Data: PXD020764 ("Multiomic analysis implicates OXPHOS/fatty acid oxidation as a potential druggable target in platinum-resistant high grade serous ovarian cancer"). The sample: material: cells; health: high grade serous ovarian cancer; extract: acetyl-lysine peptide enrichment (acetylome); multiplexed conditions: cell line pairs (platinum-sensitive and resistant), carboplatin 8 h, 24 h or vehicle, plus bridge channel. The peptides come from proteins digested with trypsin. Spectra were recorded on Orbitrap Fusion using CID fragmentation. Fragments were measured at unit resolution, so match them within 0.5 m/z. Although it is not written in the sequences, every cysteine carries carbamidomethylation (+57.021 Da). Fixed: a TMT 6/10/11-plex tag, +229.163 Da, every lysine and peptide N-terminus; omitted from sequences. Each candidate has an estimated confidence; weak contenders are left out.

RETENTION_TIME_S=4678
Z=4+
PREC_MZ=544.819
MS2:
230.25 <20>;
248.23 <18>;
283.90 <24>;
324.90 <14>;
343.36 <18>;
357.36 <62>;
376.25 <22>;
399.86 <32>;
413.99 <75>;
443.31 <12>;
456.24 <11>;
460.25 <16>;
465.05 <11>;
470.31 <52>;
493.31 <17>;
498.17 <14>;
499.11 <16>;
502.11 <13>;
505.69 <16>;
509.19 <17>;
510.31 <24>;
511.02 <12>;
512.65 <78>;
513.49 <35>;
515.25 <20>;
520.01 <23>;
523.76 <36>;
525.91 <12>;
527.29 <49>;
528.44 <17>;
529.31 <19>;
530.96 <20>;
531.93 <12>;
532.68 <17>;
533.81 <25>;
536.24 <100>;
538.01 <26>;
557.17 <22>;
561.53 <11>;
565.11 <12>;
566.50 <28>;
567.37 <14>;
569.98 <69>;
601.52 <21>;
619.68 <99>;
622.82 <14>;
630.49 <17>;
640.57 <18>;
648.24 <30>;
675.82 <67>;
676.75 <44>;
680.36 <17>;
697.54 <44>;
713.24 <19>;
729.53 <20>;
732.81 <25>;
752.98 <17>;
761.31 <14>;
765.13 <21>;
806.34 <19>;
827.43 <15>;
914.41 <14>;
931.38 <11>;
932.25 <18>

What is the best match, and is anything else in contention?
HAQFLLVNFNHIHK
Chance of being right: 0.99

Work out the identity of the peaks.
{"y1": 376.25, "y7²⁺": 569.98, "y8²⁺": 619.68, "y9²⁺": 675.82, "y10²⁺": 732.81, "y11²⁺": 806.34, "b3": 566.50, "b3²⁺": 283.90, "b4²⁺": 357.36, "b5²⁺": 413.99, "b6²⁺": 470.31, "b7²⁺": 520.01}

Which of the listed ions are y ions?
y1, y7, y8, y9, y10 and y11.

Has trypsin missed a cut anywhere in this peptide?
No.